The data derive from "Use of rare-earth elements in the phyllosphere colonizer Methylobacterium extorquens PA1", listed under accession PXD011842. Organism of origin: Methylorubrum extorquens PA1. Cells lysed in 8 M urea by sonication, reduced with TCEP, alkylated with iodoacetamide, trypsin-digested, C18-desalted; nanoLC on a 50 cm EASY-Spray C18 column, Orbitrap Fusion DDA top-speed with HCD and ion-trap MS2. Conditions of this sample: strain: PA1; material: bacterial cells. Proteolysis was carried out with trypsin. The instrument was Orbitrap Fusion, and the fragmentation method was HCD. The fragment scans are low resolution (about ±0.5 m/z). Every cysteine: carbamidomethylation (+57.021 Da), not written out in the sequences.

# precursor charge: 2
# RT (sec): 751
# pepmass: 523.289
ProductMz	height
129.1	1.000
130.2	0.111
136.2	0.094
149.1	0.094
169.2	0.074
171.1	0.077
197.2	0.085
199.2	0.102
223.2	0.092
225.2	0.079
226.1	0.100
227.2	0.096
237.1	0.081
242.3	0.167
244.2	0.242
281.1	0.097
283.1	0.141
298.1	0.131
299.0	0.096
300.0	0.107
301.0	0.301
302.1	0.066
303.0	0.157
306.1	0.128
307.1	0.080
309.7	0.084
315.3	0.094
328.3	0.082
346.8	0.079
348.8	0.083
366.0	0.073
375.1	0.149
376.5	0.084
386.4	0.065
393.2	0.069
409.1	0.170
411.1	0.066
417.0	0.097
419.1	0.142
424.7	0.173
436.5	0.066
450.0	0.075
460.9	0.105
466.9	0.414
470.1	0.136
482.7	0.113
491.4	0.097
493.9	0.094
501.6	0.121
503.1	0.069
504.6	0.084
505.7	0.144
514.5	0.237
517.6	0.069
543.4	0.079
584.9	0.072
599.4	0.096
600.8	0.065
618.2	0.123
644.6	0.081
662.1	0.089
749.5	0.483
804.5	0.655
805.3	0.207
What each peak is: y2 +PK at 244.2 | y3 +A at 315.3 | y4 +A at 386.4 | y6 +TM at 618.2 | y6²⁺ at 309.7 | y8 +GE at 804.5 | y9²⁺ +K at 466.9 | b2 +LK at 242.3 | y1-H2O at 129.1 | y2-H2O at 226.1 | b2-NH3 at 225.2 | p-H2O²⁺ at 514.5 | y8 isotope at 805.3
Suggested sequence: LKGETMAAPK
Confidence in the match: high, 99%
Mods: none
Calculated monoisotopic mass: 1044.5638 Da
Source protein: Cytochrome c-type biogenesis protein CcmI (Mchl_1683, B7KTL9)
Taxon: Methylorubrum extorquens
Precursor neutral mass: 1044.563 Da
Order not fixed by the main ion series: G3-E4, T5-M6, P9-K10